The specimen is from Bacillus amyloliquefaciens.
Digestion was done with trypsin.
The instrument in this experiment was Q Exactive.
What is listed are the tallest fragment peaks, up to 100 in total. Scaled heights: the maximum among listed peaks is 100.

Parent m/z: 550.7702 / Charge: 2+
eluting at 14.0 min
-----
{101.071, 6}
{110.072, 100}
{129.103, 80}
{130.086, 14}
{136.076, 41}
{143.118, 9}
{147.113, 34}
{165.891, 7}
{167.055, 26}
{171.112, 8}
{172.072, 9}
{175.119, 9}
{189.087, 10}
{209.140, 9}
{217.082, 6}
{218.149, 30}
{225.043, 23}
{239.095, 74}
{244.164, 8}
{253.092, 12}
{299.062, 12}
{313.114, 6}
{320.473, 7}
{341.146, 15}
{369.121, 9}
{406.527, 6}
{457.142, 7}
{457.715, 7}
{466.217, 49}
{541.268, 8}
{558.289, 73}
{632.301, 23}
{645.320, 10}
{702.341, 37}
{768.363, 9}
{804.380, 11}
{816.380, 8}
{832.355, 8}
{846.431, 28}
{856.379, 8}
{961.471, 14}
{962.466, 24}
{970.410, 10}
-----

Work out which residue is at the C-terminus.
K, lysine.

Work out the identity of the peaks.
{"147.113": "y1", "218.149": "y2", "558.289": "y5", "645.320": "y6", "702.341": "y7", "816.380": "y8", "171.112": "b2", "768.363": "b8", "129.103": "y1-18", "130.086": "y1-17", "143.118": "a2", "341.146": "PQD internal", "101.071": "immonium Q"}

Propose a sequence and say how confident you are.
LGNNGSPQDAK [99%]

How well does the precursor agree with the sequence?
Theoretical m/z = 550.7702, thus error = 0.0 ppm.

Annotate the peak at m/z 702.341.
The ion observed at m/z 702.341 is y7. It represents the last 7 residues (GSPQDAK), charge 1+.